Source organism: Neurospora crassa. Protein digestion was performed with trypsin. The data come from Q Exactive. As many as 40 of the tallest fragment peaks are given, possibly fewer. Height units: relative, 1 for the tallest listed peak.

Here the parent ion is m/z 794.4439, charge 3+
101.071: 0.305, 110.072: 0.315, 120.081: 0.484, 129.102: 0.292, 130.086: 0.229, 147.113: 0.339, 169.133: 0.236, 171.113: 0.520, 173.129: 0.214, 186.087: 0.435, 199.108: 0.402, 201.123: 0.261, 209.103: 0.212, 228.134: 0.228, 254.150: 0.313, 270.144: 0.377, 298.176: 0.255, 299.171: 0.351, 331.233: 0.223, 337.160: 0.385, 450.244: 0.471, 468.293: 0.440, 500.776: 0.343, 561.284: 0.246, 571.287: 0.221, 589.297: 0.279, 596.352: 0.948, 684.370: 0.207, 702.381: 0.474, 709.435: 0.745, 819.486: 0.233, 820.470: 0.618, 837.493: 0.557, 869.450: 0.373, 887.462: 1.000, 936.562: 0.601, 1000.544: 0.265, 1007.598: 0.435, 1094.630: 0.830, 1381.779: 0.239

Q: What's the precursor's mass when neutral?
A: Computed: 2380.310 Da. Method: (m/z − 1.00728) × 3.

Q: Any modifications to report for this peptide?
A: No reportable modification.

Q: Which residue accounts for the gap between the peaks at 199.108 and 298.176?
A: The separation is 99.068, consistent with valine (V) at residue mass 99.068.

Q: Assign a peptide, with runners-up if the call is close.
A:
1) TPVGSFLGQLSSLSAVQLGAHAIK: very likely, 95%

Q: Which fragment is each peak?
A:
- Q immonium, 101.071
- H immonium, 110.072
- F immonium, 120.081
- y1-H2O, 129.102
- y1-NH3, 130.086
- y1, 147.113
- a2, 171.113
- int(LS-CO), 173.129
- int(GQ), 186.087
- b2, 199.108
- int(LS), 201.123
- int(AH), 209.103
- int(VQ), 228.134
- int(PVG), 254.150
- b3, 298.176
- int(LGQ), 299.171
- y3, 331.233
- int(GAHA), 337.160
- y4, 468.293
- b6-H2O, 571.287
- b6, 589.297
- y6, 596.352
- b7-H2O, 684.370
- b7, 702.381
- y7, 709.435
- y8-NH3, 820.470
- y8, 837.493
- b9-H2O, 869.450
- b9, 887.462
- y9, 936.562
- b10, 1000.544
- y10, 1007.598
- y11, 1094.630
- y14, 1381.779